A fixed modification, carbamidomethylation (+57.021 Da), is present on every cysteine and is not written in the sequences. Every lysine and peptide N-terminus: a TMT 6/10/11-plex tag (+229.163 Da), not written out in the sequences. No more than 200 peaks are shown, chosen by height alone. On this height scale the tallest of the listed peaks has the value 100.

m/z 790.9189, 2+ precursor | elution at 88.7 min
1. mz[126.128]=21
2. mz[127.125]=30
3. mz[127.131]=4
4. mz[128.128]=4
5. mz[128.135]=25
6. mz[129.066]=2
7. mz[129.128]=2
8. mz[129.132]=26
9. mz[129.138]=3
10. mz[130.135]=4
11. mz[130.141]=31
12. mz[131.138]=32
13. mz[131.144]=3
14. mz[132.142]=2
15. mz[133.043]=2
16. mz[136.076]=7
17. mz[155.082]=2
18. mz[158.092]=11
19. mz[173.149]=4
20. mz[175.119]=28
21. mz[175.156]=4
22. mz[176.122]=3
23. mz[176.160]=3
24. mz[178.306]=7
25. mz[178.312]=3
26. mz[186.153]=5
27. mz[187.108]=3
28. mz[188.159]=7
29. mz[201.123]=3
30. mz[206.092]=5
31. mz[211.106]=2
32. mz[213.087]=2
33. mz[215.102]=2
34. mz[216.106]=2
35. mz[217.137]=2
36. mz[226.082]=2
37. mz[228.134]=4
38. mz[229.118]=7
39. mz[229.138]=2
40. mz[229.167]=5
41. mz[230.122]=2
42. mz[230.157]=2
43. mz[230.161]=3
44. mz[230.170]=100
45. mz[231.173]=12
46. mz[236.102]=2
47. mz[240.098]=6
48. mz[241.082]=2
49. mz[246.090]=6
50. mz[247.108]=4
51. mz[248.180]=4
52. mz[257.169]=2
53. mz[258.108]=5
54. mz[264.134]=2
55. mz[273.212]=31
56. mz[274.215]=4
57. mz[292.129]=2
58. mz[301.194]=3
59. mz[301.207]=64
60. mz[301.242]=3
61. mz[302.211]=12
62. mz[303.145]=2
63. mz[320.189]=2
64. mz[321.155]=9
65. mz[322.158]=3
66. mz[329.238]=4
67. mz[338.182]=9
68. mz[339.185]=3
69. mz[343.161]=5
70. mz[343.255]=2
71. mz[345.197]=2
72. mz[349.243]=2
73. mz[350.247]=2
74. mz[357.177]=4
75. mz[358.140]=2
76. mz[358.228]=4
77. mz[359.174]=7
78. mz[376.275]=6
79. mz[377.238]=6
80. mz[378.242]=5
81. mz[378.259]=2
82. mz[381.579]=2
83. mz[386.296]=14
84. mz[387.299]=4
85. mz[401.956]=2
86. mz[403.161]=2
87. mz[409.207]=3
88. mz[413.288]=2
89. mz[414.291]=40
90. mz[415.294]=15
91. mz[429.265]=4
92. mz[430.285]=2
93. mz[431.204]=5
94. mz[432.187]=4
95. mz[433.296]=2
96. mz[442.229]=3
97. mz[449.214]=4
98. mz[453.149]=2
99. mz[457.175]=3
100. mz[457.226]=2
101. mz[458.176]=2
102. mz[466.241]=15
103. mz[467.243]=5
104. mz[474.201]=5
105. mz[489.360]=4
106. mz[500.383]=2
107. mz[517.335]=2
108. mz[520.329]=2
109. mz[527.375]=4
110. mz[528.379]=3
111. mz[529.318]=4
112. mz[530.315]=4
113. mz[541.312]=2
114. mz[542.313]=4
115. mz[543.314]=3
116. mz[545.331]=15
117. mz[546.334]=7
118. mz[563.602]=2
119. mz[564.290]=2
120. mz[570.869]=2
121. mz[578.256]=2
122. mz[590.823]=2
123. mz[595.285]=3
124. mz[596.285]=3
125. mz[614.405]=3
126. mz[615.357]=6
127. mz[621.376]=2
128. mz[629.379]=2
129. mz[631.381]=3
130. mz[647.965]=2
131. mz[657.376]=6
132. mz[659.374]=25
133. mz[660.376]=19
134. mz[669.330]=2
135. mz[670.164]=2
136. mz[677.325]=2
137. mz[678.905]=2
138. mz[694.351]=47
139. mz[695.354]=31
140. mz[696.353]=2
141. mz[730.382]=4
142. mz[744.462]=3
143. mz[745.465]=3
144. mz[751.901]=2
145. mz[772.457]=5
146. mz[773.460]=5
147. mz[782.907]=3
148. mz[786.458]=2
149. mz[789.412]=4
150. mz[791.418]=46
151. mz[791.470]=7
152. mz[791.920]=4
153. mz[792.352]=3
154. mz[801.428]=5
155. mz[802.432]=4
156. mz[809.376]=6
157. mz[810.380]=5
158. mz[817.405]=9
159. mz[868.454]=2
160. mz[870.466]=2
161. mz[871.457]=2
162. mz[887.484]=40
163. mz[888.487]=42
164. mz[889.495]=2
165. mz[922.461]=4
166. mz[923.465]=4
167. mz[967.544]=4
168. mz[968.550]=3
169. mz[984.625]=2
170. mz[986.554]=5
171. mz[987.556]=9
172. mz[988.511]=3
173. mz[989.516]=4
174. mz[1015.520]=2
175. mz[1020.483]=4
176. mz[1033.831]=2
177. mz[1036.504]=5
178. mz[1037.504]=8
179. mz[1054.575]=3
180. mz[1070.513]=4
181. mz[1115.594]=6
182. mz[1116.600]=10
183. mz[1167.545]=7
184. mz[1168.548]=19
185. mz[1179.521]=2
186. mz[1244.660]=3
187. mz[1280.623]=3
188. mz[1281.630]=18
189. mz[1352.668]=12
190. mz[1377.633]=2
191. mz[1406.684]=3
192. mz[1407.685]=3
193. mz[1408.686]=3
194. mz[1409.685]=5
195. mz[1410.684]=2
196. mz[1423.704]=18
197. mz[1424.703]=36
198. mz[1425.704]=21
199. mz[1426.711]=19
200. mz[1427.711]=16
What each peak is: tag ion (230.170); b1 (301.207); y5 (694.351); b6+i (888.487); b2 (414.291); b6 (887.484); tag reporter (131.138); tag reporter (130.141); y5+i (695.354); a1 (273.212); tag reporter (127.125); y1 (175.119); tag reporter (129.132); tag reporter (128.135); b4 (659.374); tag reporter (126.128); b4+i (660.376); b3 (545.331); b2+i (415.294); y3 (466.241); a2 (386.296); tag ion+i (231.173); b1+i (302.211); y1-17 (158.092); y2 (338.182); y2-17 (321.155); b3+i (546.334); internal LD (229.118); internal IMN (359.174); imm Y (136.076); y9 (1167.545); internal MN (246.090); internal EQ-18 (240.098); y6 (809.376); b8 (1115.594); y3+i (467.243); b7 (986.554); y6+i (810.380); b5 (772.457); internal EQ (258.108); internal NLD (343.161); y8 (1036.504); b5+i (773.460); internal MNLD (474.201); a2+i (387.299); y7 (922.461); tag reporter (128.128); a1+i (274.215); y7+i (923.465); internal VEQ (357.177); internal NL (228.134); tag reporter (130.135); tag reporter (127.131); y3-17 (449.214); internal DV-28 (187.108); y10 (1280.623); a5 (744.462); internal LD-28 (201.123); a4 (631.381); y1+i (176.122); tag reporter (129.138); y4 (595.285); internal NLDV (442.229); y2-17+i (322.158); a5+i (745.465); tag reporter (131.144); y2+i (339.185); a3 (517.335); internal DV (215.102); y5-17 (677.325); y5+2i (696.353); tag reporter+i (132.142); tag reporter (129.128); b6+2i (889.495); internal LDVE (457.226); b6-17 (870.466); y4-17 (578.256); internal QY (292.129); internal QY-28 (264.134); internal LD+i (230.122)
Call: AIMNLDVEQYR
Reliability: 0.99
Close rivals: none found
Modifications: only the fixed ones | Chemical formula: C66[13C]4H114N17[15N]O21S | Theoretical neutral mass: 1579.8231 Da | Precursor error: +0.1 ppm | Explained intensity: 63% | Bond coverage: 10 of 10 | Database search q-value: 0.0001 | Source protein: Glycerol-3-phosphate dehydrogenase, mitochondrial (Gpd2, Q64521) | Taxon: Mus musculus | Precursor neutral mass: 1579.823 Da
Apparently also in the isolation window: ALLSPTFTSGK (2+), giving y1 (376.275); y2 (433.296); y3 (520.329); b3 (527.375); b4 (614.405); y4 (621.376)

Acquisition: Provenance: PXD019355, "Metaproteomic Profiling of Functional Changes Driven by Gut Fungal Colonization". Source species: Mus musculus. Digestion: trypsin. Precursors were fragmented using HCD; instrument: Orbitrap Fusion Lumos.